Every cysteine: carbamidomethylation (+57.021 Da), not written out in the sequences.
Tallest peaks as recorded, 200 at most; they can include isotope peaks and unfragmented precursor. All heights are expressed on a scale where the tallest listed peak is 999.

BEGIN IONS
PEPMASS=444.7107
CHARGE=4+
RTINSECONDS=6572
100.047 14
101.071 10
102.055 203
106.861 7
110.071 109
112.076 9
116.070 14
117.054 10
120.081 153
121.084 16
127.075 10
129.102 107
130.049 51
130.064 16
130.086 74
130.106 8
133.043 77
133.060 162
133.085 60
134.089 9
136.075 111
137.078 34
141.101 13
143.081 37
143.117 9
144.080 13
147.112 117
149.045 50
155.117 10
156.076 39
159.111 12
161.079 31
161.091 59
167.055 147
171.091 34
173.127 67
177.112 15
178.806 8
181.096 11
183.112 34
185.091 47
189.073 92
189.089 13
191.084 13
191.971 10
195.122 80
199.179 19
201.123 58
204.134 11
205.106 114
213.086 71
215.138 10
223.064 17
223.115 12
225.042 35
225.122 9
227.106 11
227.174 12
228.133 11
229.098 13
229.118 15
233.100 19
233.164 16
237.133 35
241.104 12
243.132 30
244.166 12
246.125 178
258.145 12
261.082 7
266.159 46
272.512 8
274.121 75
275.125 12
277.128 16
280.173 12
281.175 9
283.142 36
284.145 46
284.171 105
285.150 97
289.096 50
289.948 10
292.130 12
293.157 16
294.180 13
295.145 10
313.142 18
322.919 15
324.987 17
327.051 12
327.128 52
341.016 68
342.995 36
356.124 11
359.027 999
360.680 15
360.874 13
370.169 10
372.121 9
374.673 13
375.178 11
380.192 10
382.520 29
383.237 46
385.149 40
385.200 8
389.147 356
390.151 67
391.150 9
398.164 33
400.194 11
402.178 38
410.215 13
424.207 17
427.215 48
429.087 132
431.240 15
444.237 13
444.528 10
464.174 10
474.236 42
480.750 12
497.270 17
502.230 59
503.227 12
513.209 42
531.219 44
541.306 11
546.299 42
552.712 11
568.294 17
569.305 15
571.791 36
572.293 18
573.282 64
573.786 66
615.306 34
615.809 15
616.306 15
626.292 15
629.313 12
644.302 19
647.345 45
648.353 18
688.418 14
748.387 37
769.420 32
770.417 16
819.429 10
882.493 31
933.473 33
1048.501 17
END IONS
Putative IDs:
* CIDLEPDNATTYVHK [0.99]
Mods: only the fixed ones
Chemical formula: C76H118N20O27S
Calculated monoisotopic mass: 1774.8196 Da
Mass error: -3.3 ppm
Protein match: Mitochondrial import receptor subunit TOM70 (TOMM70, O94826)
Position in protein: 502-516
Species: Homo sapiens
Measured neutral mass: 1774.814 Da
Assigned peaks: imm. E (102.055); imm. H (110.071); y1-18 (129.102); y1-17 (130.086); a1 (133.043); imm. Y (136.075); y1 (147.112); a2 (246.125); y2-18 (266.159); b2 (274.121); b2 isotope (275.125); y2 (284.171); int. PDN (327.128); y10^3+ (382.520); y3 (383.237); b3 (389.147); b3 isotope (390.151); int. PDNA (398.164); int. YVH (400.194); y7^2+ (410.215); a4 (474.236); b4 (502.230); y4 (546.299); y10^2+ (573.282); y10^2+ isotope (573.786); y5 (647.345); y5 isotope (648.353); y6 (748.387); y7 (819.429); y8 (933.473); y9 (1048.501)

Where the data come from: Source organism: Homo sapiens. The sample: material: colorectal tissue, microdissected cells (FFPE); clinical group: normal mucosa. Proteins were subjected to digestion with trypsin. Which fragmentation method? HCD.